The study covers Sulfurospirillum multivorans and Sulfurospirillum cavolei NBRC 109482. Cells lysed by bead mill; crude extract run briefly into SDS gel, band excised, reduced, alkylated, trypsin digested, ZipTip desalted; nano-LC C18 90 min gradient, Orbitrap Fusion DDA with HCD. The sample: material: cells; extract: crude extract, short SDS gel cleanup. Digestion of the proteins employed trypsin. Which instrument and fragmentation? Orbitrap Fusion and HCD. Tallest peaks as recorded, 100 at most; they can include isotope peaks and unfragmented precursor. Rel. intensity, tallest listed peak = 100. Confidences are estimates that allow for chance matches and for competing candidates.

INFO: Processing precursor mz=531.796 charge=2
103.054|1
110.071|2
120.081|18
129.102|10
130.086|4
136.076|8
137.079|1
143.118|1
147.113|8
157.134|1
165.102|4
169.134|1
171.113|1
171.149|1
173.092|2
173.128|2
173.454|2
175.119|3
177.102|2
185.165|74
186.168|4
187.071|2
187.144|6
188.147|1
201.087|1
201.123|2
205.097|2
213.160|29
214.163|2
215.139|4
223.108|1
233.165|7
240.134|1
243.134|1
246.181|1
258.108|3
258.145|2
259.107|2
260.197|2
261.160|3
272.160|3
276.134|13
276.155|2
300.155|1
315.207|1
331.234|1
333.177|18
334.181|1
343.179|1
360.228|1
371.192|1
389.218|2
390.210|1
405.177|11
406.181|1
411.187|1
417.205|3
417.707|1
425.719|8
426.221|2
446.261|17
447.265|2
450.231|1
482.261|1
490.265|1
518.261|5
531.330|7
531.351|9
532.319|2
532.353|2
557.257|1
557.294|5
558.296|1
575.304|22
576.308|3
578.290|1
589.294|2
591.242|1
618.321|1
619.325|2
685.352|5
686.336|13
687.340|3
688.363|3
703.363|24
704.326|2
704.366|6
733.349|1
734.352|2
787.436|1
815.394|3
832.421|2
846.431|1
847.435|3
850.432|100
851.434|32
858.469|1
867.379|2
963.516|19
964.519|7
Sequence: VLFQEIGEK
Chance of being right: 99%
Chemical formula: C49H79N11O15
Calculated monoisotopic mass: 1061.5757 Da
Matched intensity: 82%
Cleavages seen: 8 of 8
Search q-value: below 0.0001
From protein: Periplasmic substrate-binding protein (SMUL_2575, A0AA86ANA4)
Protein positions: 148-156
Neutral mass: 1061.577 Da
Assigned peaks:
| m/z | ion |
|---|---|
| 147.113 | y1 |
| 276.155 | y2 |
| 333.177 | y3 |
| 446.261 | y4 |
| 575.304 | y5 |
| 703.363 | y6 |
| 850.432 | y7 |
| 425.719 | y7²⁺ |
| 963.516 | y8 |
| 482.261 | y8²⁺ |
| 213.160 | b2 |
| 360.228 | b3 |
| 787.436 | b7 |
| 129.102 | y1-H2O |
| 130.086 | y1-NH3 |
| 258.145 | y2-H2O |
| 557.294 | y5-H2O |
| 685.352 | y6-H2O |
| 686.336 | y6-NH3 |
| 343.179 | y6-H2O²⁺ |
| 832.421 | y7-H2O |
| 417.205 | y7-NH3²⁺ |
| 185.165 | a2 |
| 143.118 | internal-IG-CO |
| 171.113 | internal-IG |
| 187.071 | internal-GE |
| 215.139 | internal-EI-CO |
| 233.165 | internal-LF-CO |
| 243.134 | internal-EI |
| 258.108 | internal-QE |
| 261.160 | internal-LF |
| 276.134 | internal-FQ |
| 300.155 | internal-EIG |
| 371.192 | internal-QEI |
| 389.218 | internal-LFQ |
| 405.177 | internal-FQE |
| 518.261 | internal-LFQE |
| 120.081 | imm(F) |
| 186.168 | a2 M+1 |
| 214.163 | b2 M+1 |
| 334.181 | y3 M+1 |
| 406.181 | internal-FQE M+1 |
| 417.707 | y7-NH3²⁺ M+1 |
| 426.221 | y7²⁺ M+1 |
| 447.265 | y4 M+1 |
| 558.296 | y5-H2O M+1 |
| 576.308 | y5 M+1 |
| 687.340 | y6-NH3 M+1 |
| 704.366 | y6 M+1 |
| 851.434 | y7 M+1 |
| 964.519 | y8 M+1 |